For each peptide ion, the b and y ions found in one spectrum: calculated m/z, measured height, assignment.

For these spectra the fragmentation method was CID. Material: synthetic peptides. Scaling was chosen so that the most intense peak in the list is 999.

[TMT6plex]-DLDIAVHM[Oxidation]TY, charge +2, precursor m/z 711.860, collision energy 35
1) pk 345.197 40 <b1>
2) pk 430.164 90 <y3>
3) pk 458.281 20 <b2>
4) pk 483.223 90 <y8²⁺>
5) pk 497.282 749 <b7²⁺>
6) pk 539.766 140 <y9²⁺>
7) pk 567.223 370 <y4>
8) pk 570.800 629 <b8²⁺>
9) pk 573.308 360 <b3>
10) pk 621.323 999 <b9²⁺>
11) pk 666.292 80 <y5>
12) pk 686.392 120 <b4>
13) pk 737.329 50 <y6>
14) pk 757.429 320 <b5>
15) pk 850.413 120 <y7>
16) pk 856.498 859 <b6>
17) pk 965.440 30 <y8>
18) pk 993.557 270 <b7>
19) pk 1078.524 20 <y9>

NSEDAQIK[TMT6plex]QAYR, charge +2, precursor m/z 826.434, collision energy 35
1) pk 331.125 10 <b3>
2) pk 338.182 20 <y2>
3) pk 409.219 30 <y3>
4) pk 446.152 20 <b4>
5) pk 504.314 40 <y6²⁺>
6) pk 517.189 20 <b5>
7) pk 537.278 80 <y4>
8) pk 558.298 20 <b8²⁺>
9) pk 568.343 50 <y7²⁺>
10) pk 603.861 999 <y8²⁺>
11) pk 622.328 10 <b9²⁺>
12) pk 645.247 20 <b6>
13) pk 657.846 10 <b10²⁺>
14) pk 661.375 180 <y9²⁺>
15) pk 725.896 120 <y10²⁺>
16) pk 739.378 60 <b11²⁺>
17) pk 758.332 30 <b7>
18) pk 769.412 130 <y11²⁺>
19) pk 894.536 160 <y5>
20) pk 1007.620 90 <y6>
21) pk 1115.589 70 <b8>
22) pk 1135.678 50 <y7>
23) pk 1206.716 30 <y8>
24) pk 1243.648 30 <b9>
25) pk 1314.685 40 <b10>
26) pk 1321.743 40 <y9>
27) pk 1450.785 20 <y10>
28) pk 1477.748 100 <b11>

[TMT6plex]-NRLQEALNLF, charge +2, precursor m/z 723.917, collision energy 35
1) pk 279.170 10 <y2>
2) pk 344.213 10 <b1>
3) pk 435.753 70 <b5²⁺>
4) pk 471.272 50 <b6²⁺>
5) pk 500.314 20 <b2>
6) pk 527.814 90 <b7²⁺>
7) pk 577.334 40 <y5>
8) pk 584.835 999 <b8²⁺>
9) pk 613.398 20 <b3>
10) pk 641.377 430 <b9²⁺>
11) pk 706.377 100 <y6>
12) pk 741.457 30 <b4>
13) pk 870.500 50 <b5>
14) pk 941.537 50 <b6>
15) pk 1054.621 90 <b7>
16) pk 1168.664 60 <b8>

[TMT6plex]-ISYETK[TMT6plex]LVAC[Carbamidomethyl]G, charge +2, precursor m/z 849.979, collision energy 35
1) pk 343.254 90 <b1>
2) pk 430.286 60 <b2>
3) pk 590.853 250 <b6²⁺>
4) pk 593.350 40 <b3>
5) pk 647.395 599 <b7²⁺>
6) pk 678.855 10 <y10²⁺>
7) pk 696.929 999 <b8²⁺>
8) pk 722.392 120 <b4>
9) pk 732.447 639 <b9²⁺>
10) pk 812.463 360 <b10²⁺>
11) pk 823.440 40 <b5>
12) pk 876.517 50 <y6>
13) pk 977.565 120 <y7>
14) pk 1106.608 50 <y8>
15) pk 1180.698 30 <b6>
16) pk 1269.671 60 <y9>
17) pk 1293.782 20 <b7>
18) pk 1356.703 170 <y10>
19) pk 1392.850 20 <b8>
20) pk 1463.887 10 <b9>

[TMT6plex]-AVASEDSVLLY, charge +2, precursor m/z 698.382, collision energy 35
1) pk 295.165 285 <y2>
2) pk 408.249 285 <y3>
3) pk 988.515 856 <b8>
4) pk 1101.599 999 <b9>

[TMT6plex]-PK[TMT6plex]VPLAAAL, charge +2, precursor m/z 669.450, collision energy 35
1) pk 440.805 20 <b4²⁺>
2) pk 497.347 320 <b5²⁺>
3) pk 532.865 619 <b6²⁺>
4) pk 555.350 70 <y6>
5) pk 568.384 959 <b7²⁺>
6) pk 603.902 999 <b8²⁺>
7) pk 684.481 40 <b2>
8) pk 783.549 140 <b3>
9) pk 993.686 20 <b5>
10) pk 1064.723 20 <b6>
11) pk 1135.760 10 <b7>

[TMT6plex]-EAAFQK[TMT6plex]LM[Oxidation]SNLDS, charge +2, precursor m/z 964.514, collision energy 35
1) pk 359.213 50 <b1>
2) pk 430.250 61 <b2>
3) pk 448.204 10 <y4>
4) pk 501.287 61 <b3>
5) pk 567.340 81 <b6²⁺>
6) pk 576.810 20 <y8²⁺>
7) pk 623.882 141 <b7²⁺>
8) pk 640.840 10 <y9²⁺>
9) pk 648.355 81 <b4>
10) pk 682.271 20 <y6>
11) pk 697.399 131 <b8²⁺>
12) pk 714.374 20 <y10²⁺>
13) pk 740.915 30 <b9²⁺>
14) pk 749.892 20 <y11²⁺>
15) pk 776.414 121 <b5>
16) pk 795.355 10 <y7>
17) pk 797.937 172 <b10²⁺>
18) pk 854.479 252 <b11²⁺>
19) pk 911.992 999 <b12²⁺>
20) pk 1133.672 71 <b6>
21) pk 1152.613 20 <y8>
22) pk 1246.756 50 <b7>
23) pk 1280.672 20 <y9>
24) pk 1393.791 10 <b8>
25) pk 1427.740 30 <y10>
26) pk 1498.777 20 <y11>
27) pk 1569.814 30 <y12>
28) pk 1707.950 20 <b11>

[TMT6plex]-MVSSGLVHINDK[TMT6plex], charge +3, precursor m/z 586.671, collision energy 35
1) pk 359.718 20 <y4²⁺>
2) pk 361.211 30 <b1>
3) pk 376.276 410 <y1>
4) pk 428.248 569 <y5²⁺>
5) pk 460.279 30 <b2>
6) pk 477.782 70 <y6²⁺>
7) pk 491.303 170 <y2>
8) pk 520.792 889 <b8²⁺>
9) pk 534.324 10 <y7²⁺>
10) pk 547.311 30 <b3>
11) pk 562.835 30 <y8²⁺>
12) pk 577.334 340 <b9²⁺>
13) pk 605.346 999 <y3>
14) pk 606.351 260 <y9²⁺>
15) pk 634.343 150 <b4>
16) pk 649.867 50 <y10²⁺>
17) pk 691.365 260 <b5>
18) pk 699.401 70 <y11²⁺>
19) pk 718.430 689 <y4>
20) pk 804.449 380 <b6>
21) pk 855.489 140 <y5>
22) pk 903.517 879 <b7>
23) pk 954.557 10 <y6>
24) pk 1040.576 20 <b8>

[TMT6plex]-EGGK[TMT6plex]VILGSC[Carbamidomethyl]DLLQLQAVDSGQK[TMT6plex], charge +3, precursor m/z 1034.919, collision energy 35
1) pk 376.276 250 <y1>
2) pk 473.256 100 <b3>
3) pk 521.837 100 <b6²⁺>
4) pk 561.356 150 <y3>
5) pk 578.379 150 <b7²⁺>
6) pk 606.889 50 <b8²⁺>
7) pk 648.388 350 <y4>
8) pk 730.421 150 <b10²⁺>
9) pk 763.415 500 <y5>
10) pk 764.948 150 <y12²⁺>
11) pk 787.934 999 <b11²⁺>
12) pk 822.462 100 <y13²⁺>
13) pk 830.514 100 <b4>
14) pk 844.476 250 <b12²⁺>
15) pk 862.483 500 <y6>
16) pk 901.018 699 <b13²⁺>
17) pk 902.477 200 <y14²⁺>
18) pk 929.582 100 <b5>
19) pk 933.520 450 <y7>
20) pk 945.993 799 <y15²⁺>
21) pk 965.048 699 <b14²⁺>
22) pk 974.504 350 <y16²⁺>
23) pk 1021.590 300 <b15²⁺>
24) pk 1042.666 50 <b6>
25) pk 1061.579 250 <y8>
26) pk 1085.619 549 <b16²⁺>
27) pk 1087.588 100 <y18²⁺>
28) pk 1121.137 749 <b17²⁺>
29) pk 1155.750 100 <b7>
30) pk 1170.672 549 <b18²⁺>
31) pk 1174.663 350 <y9>
32) pk 1212.772 150 <b8>
33) pk 1228.185 500 <b19²⁺>
34) pk 1271.701 250 <b20²⁺>
35) pk 1299.804 100 <b9>
36) pk 1302.721 200 <y10>
37) pk 1364.241 250 <b22²⁺>
38) pk 1372.773 100 <y22²⁺>
39) pk 1415.806 50 <y11>
40) pk 1528.890 100 <y12>
41) pk 1574.861 100 <b11>
42) pk 1687.945 50 <b12>